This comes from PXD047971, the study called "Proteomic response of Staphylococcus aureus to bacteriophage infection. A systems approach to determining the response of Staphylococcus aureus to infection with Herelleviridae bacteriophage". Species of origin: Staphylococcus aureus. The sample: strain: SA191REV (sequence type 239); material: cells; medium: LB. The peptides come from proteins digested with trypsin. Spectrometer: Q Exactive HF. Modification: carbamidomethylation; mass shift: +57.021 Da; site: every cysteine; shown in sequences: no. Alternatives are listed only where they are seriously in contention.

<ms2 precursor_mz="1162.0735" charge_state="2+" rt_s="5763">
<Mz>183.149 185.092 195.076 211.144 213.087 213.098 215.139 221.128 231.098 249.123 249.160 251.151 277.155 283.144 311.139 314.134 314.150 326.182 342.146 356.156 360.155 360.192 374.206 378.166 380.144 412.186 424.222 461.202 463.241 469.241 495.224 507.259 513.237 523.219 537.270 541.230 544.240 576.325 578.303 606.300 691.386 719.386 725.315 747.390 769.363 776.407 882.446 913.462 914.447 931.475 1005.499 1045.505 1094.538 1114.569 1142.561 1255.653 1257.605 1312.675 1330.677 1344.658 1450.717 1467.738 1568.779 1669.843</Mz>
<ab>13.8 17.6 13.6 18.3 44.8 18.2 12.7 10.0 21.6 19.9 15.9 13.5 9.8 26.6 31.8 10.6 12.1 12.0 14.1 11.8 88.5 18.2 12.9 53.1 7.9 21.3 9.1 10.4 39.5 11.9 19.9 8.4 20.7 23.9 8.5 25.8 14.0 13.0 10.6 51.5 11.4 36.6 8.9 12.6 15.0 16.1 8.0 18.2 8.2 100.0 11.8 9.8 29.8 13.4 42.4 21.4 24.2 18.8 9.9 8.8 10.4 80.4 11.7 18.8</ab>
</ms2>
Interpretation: ETFYITTPIYYPSGNLHIGH
Confidence: 0.99
Also possible: nothing close
Molecular formula: C110H155N25O31; Error: +0.2 ppm; Explained intensity: 73%; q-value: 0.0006; Neutral mass: 2322.132 Da; Specificity: one end was not made by the enzyme; Residues whose order the peaks leave open: E1-T2, P8-I9, P12-S13, G14-N15, G19-H20
Fragment matches: y2 at 213.098, y3 at 326.182, y4 at 463.241, y5 at 576.325, y7 at 747.390, y9 at 931.475, y10 at 1094.538, y11 at 1257.605, y13 at 1467.738, y14 at 1568.779, y15 at 1669.843, b2 at 231.098, b3 at 378.166, b4 at 541.230, y9-H2O at 913.462, y9-NH3 at 914.447, y13-NH3 at 1450.717, b2-H2O at 213.087, b3-H2O at 360.155, b4-H2O at 523.219, a4 at 513.237, int PI-CO at 183.149, int PS at 185.092, int PI at 211.144, int IT at 215.139, int TF-CO at 221.128, int TF at 249.123, int YI-CO at 249.160, int LH at 251.151, int YI at 277.155, int FY-CO at 283.144, int FY at 311.139, int PSGN at 356.156, int PIY at 374.206, int TFY at 412.186, int FYI at 424.222, int PSGNL at 469.241, int PIYY at 537.270, int PSGNLH at 606.300